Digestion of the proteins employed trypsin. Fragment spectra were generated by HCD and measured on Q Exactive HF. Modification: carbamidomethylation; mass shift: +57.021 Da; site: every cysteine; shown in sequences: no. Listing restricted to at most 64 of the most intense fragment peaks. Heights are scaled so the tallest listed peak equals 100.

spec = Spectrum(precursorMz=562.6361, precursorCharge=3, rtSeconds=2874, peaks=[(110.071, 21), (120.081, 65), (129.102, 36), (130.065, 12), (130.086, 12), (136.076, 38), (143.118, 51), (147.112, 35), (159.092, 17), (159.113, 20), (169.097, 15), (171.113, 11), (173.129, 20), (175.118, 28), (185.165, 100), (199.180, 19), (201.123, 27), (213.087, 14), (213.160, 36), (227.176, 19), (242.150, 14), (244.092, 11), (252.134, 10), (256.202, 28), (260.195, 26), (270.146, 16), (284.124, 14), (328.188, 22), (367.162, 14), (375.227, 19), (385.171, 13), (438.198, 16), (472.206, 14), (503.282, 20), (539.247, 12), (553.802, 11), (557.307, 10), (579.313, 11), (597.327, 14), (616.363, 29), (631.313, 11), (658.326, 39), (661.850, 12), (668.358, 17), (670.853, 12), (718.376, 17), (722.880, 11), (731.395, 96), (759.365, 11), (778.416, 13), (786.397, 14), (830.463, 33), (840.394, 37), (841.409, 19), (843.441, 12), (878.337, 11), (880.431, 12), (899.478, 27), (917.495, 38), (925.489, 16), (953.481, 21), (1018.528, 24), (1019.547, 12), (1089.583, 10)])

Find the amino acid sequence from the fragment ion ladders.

Taking the precursor at m/z 562.6361 with its charge of 3+, we get a neutral mass of 1684.886 Da.

Reading the y ions from the C-terminus, with water plus a proton (19.018) as the start:
y1 147.112: +128.094 = K
y2 260.195: +113.083 = L/I
y3 375.227: +115.032 = D
y4 503.282: +128.055 = Q
y5 616.363: +113.081 = L/I
y6 731.395: +115.032 = D
y7 830.463: +99.068 = V
y8 917.495: +87.032 = S
y9 1018.528: +101.033 = T
y10 1089.583: +71.055 = A
Subtracting the last y ion from MH+: 596.31 = an unresolved gap

b series | from N-terminus | start H+ (1.007):
b2 213.160: +212.153 = possibly L/I + V
b3 328.188: +115.028 = D
b? 597.327: +269.139 = an unresolved gap
b? 668.358: +71.031 = A

Putting the steps together: [gap 212.153]D[gap 269.139]ATSVDLQDLK. This is not a full sequence. L is written for L/I.

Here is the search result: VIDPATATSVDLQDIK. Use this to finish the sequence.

Gap 212.153 -> VI (212.152)
Gap 269.139 -> PAT (269.138)
The peptide's calculated mass is 1684.888 Da.

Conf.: 0.99
Fragment ions:
mz,ion
129.102,y1-H2O
130.086,y1-NH3
147.112,y1
169.097,int. PA
185.165,a2
213.087,int. DP
213.160,b2
242.150,int. LQ
244.092,int. QD
252.134,int. PAT-H2O
260.195,y2
270.146,int. PAT
284.124,int. DPA
328.188,b3
375.227,y3
385.171,int. DPAT
472.206,int. DLQD
503.282,y4
579.313,b6-H2O
597.327,b6
616.363,y5
668.358,b7
670.853,y13-H2O^2+
731.395,y6
830.463,y7
899.478,y8-H2O
917.495,y8
1018.528,y9
1089.583,y10